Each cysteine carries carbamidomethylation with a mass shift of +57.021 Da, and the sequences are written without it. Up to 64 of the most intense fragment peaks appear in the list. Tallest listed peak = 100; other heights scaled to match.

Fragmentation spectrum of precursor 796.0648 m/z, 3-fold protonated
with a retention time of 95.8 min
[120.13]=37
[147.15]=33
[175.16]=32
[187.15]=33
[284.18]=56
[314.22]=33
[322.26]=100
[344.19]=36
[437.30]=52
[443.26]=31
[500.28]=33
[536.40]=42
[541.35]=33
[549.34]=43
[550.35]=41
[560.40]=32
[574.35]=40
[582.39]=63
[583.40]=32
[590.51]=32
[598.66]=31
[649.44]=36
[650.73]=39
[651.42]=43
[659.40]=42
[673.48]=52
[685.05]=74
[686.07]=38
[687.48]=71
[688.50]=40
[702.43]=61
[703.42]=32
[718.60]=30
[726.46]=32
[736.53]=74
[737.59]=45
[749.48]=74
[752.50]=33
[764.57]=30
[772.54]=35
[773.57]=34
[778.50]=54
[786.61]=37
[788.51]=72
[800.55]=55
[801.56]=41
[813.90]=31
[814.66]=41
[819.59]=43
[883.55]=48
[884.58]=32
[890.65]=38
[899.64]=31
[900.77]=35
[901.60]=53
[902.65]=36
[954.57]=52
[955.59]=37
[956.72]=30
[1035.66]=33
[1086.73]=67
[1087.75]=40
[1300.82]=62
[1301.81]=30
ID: LPESFLIVGM(+15.99)SNQAM(+15.99)SLVDFR, 99%
Formula: C105H168N26O33S2; Theoretical neutral mass: 2385.1709 Da; Mass error: +0.7 ppm; Explained intensity: 31%; Backbone bonds with an ion: 12 of 20; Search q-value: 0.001; Taxon: Toxoplasma gondii; Observed mass: 2385.173 Da; Order taken from the database: L1-F5, G9-Q13
What each peak is:
120.13,immonium F
175.16,y1
322.26,y2
437.30,y3
536.40,y4
574.35,b5
649.44,y5
687.48,b6
688.50,b6+i
736.53,y6
737.59,y6+i
752.50,b14²⁺
800.55,b7
883.55,y7
884.58,y7+i
899.64,b8
954.57,y8
955.59,y8+i

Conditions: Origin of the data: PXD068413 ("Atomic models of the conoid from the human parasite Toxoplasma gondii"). The sample originates from Toxoplasma gondii. The digestion used trypsin. The instrument was Orbitrap Eclipse. Fragment m/z values are accurate only to about 0.5.